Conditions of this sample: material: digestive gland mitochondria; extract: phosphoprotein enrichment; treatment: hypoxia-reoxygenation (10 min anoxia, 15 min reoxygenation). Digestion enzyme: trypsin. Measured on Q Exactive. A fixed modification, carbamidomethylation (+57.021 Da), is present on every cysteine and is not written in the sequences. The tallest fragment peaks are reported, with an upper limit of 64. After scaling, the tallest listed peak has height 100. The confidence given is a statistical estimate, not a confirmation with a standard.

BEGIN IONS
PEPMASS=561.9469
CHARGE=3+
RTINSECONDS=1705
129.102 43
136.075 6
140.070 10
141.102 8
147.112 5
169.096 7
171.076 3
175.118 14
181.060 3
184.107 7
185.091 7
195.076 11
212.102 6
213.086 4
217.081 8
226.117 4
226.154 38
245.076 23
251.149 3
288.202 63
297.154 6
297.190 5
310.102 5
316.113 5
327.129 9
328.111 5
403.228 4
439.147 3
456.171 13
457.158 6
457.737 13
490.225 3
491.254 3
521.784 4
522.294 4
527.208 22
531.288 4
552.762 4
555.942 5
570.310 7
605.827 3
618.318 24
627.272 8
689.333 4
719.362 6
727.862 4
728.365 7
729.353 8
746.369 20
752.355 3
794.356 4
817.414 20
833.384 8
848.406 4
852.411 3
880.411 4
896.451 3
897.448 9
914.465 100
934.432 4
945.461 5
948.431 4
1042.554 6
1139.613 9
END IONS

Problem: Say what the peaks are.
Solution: y1 +R = 175.118, y2 +L = 288.202, y3 +D = 403.228, y4 +Q = 531.288, y5 +S = 618.318, y7 +AQ = 817.414, y8 +P = 914.465, y8++ = 457.737, y9 +K = 1042.554, y9++ = 521.784, y10 +P = 1139.613, y10++ = 570.310, y11++ +A = 605.827, y13++ +DE = 727.862, y6-H2O = 728.365, y6-NH3 = 729.353, y8-H2O = 896.451, b2-H2O = 212.102, b2-NH3 = 213.086, b3-H2O = 327.129, b3-NH3 = 328.111, b4-H2O = 456.171, b4-NH3 = 457.158, b5-H2O = 527.208, b7-H2O = 752.355, parent-H2O+++ = 555.942, int(AP-CO) = 141.102, int(AP) = 169.096, int(TD) = 217.081, int(PK) = 226.154, int(DE) = 245.076, int(PAQ) = 297.154, int(APK) = 297.190, int(DEA) = 316.113, int(PAQSQD) = 627.272

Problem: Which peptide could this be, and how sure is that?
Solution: QTDEAPKPAQSQDLR 99%